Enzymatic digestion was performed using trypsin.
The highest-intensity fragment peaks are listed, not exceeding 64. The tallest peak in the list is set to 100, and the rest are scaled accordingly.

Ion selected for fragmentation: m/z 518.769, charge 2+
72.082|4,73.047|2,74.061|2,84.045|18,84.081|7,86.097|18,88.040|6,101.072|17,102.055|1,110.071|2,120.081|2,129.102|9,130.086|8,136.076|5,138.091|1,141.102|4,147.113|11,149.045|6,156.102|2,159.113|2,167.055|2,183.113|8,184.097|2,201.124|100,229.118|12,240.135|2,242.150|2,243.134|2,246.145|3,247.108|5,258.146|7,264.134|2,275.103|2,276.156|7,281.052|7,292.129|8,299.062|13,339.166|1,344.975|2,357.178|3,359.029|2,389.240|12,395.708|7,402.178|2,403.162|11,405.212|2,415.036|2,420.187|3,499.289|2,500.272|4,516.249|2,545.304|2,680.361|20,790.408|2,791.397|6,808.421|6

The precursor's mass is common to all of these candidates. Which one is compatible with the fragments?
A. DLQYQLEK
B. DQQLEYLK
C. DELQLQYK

A; DLQYQLEK.

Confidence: confident, 98%
Fragment annotation: {"E-18 immonium": 84.045, "K-17 immonium": 84.081, "L/I immonium": 86.097, "a1": 88.040, "Q immonium": 101.072, "E immonium": 102.055, "y1-18": 129.102, "y1-17": 130.086, "Y immonium": 136.076, "y1": 147.113, "a2": 201.124, "b2": 229.118, "internal LQ": 242.150, "internal LE": 243.134, "y2-18": 258.146, "internal QY-28": 264.134, "y2": 276.156, "internal QY": 292.129, "b3-18": 339.166, "b3": 357.178, "y3": 389.240, "y6-18^2+": 395.708, "internal LQY": 405.212, "internal QYQ": 420.187, "y4-18": 499.289, "y4-17": 500.272, "y5": 680.361, "y6-18": 790.408, "y6-17": 791.397, "y6": 808.421}